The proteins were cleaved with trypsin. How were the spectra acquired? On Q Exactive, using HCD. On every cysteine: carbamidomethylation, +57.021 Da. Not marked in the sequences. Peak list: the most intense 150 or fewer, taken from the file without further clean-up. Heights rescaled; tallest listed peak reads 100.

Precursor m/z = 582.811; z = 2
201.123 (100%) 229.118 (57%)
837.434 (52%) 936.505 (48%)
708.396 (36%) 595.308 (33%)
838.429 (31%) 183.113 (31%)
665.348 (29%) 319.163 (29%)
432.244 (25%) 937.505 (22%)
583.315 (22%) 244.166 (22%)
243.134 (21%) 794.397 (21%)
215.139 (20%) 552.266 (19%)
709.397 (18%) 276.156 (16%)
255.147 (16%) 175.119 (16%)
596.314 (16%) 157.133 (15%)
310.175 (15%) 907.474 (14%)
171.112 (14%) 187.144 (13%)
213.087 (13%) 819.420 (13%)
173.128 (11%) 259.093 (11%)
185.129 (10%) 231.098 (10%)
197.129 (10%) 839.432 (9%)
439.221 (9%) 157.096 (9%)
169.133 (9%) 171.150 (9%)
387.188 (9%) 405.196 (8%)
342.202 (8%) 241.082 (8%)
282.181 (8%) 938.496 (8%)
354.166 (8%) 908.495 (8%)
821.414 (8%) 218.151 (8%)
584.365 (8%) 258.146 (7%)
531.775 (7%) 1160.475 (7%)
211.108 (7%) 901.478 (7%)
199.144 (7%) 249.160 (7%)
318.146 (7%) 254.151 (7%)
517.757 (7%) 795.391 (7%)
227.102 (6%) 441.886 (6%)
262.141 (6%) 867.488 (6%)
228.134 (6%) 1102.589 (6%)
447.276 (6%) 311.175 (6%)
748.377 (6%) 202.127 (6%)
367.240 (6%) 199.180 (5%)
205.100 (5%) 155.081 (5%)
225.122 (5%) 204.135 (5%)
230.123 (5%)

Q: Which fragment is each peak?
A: 171.11 is int. LG; 171.15 is int. VV-CO; 199.14 is int. VV; 201.12 is a2; 202.13 is a2+i; 211.11 is b2-H2O; 215.14 is int. EL-CO; 225.12 is int. EL-H2O; 229.12 is b2; 230.12 is b2+i; 243.13 is int. EL; 262.14 is y2; 310.18 is b3-H2O; 319.16 is y3; 342.20 is int. VEL; 432.24 is y4; 439.22 is b4-H2O; 595.31 is y5; 596.31 is y5+i; 708.40 is y6; 709.40 is y6+i; 819.42 is y7-H2O; 837.43 is y7; 936.51 is y8; 937.51 is y8+i

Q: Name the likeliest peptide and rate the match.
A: EVVELYLGDK (confidence 99%)
Probably co-isolated: EELELFEEK, 2+, precursor 583.29. Ions: 259.09 is b2; 276.16 is y2; 405.20 is y3; 552.27 is y4; 665.35 is y5; 794.40 is y6; 907.47 is y7